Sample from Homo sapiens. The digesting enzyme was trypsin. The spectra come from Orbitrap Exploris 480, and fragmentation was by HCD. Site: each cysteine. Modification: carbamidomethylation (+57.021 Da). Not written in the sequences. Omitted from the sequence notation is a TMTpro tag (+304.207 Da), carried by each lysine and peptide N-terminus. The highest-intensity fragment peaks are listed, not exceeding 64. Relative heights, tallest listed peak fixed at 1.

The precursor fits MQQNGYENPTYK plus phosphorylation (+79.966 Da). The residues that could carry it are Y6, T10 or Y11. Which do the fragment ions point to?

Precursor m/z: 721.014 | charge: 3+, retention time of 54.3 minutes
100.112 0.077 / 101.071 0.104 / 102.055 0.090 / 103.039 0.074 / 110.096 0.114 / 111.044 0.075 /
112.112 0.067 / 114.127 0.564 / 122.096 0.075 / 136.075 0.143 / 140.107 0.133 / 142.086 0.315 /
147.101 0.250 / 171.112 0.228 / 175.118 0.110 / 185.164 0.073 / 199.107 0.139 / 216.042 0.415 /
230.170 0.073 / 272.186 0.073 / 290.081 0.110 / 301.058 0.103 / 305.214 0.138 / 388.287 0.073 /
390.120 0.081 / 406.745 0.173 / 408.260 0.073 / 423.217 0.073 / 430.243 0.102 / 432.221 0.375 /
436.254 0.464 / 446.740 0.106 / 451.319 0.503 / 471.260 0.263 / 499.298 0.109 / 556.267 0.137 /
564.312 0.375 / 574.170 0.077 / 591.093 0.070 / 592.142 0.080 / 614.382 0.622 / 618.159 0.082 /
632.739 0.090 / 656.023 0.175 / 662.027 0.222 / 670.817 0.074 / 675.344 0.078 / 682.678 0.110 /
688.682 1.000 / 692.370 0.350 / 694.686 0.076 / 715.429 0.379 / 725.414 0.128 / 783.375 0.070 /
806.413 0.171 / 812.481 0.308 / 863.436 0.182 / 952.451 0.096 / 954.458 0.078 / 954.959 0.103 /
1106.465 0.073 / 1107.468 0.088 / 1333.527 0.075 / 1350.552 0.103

Modified at Y6: MQQNGY[Phospho]ENPTYK. The assignment to Y6 agrees with y4(2+) at 406.745, y3 at 715.429 and y4 at 812.481, while the assignment to T10 does not. The ions y2 at 614.382, y3 at 715.429 and y4 at 812.481 fit Y6 and not Y11.

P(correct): 0.99
Interpreted peaks:
101.07,Imm-Q
102.06,Imm-E
136.08,Imm-Y
216.04,Imm-Y(ph)
305.21,intact tag
406.75,y4(2+)
408.26,a1
436.25,b1
451.32,y1
564.31,b2
614.38,y2
675.34,b3-NH3
692.37,b3
715.43,y3
806.41,b4
812.48,y4
863.44,b5
1106.47,b6
1107.47,b6 M+1